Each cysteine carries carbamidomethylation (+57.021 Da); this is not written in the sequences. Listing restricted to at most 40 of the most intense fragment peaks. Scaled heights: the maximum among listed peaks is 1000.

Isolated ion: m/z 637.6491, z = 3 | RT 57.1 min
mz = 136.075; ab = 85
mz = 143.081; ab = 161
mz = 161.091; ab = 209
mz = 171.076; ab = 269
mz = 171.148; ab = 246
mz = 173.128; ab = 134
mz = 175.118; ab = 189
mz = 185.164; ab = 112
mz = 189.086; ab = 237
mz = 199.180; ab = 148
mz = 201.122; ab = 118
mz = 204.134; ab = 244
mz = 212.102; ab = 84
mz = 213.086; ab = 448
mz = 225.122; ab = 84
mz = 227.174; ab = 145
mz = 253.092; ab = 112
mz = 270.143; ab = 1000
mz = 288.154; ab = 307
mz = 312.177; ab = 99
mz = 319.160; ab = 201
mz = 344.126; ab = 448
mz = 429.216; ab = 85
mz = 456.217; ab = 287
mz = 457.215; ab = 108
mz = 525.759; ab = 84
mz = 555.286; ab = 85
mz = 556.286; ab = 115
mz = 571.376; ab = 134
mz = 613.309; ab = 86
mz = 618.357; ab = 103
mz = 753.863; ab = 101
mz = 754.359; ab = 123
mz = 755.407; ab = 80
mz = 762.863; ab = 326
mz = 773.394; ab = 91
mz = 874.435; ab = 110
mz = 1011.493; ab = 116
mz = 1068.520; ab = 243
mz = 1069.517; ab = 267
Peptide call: STVVPDMIGHTFAVHN[Deamidated]GK, probability 99%
Modified residues: deamidation on N16
Error: -5.3 ppm
Matched intensity: 74%
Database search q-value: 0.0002
Protein match: Small ribosomal subunit protein uS19 (rpsS, A0A0K2G9L0)
Residues: 38-55
Organism: Nitrospira moscoviensis
Order not fixed by the main ion series: S1-T2, P5-I8, F12-A13, G17-K18
Annotation:
  204.134 y2
  319.160 y3
  456.217 y4
  555.286 y5
  773.394 y7
  874.435 y8
  1011.493 y9
  1068.520 y10
  762.863 y14(2+)
  189.086 b2
  288.154 b3
  525.759 y10-H2O(2+)
  753.863 y14-H2O(2+)
  754.359 y14-NH3(2+)
  171.076 b2-H2O
  270.143 b3-H2O
  161.091 a2
  173.128 internal TV-CO
  201.122 internal TV
  213.086 internal PD
  253.092 internal HN[Deamidated]
  344.126 internal PDM
  457.215 internal HTFA
  1069.517 y10 13C

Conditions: Derived from Nitrospira moscoviensis. The protease used was trypsin. Instrument | Q Exactive.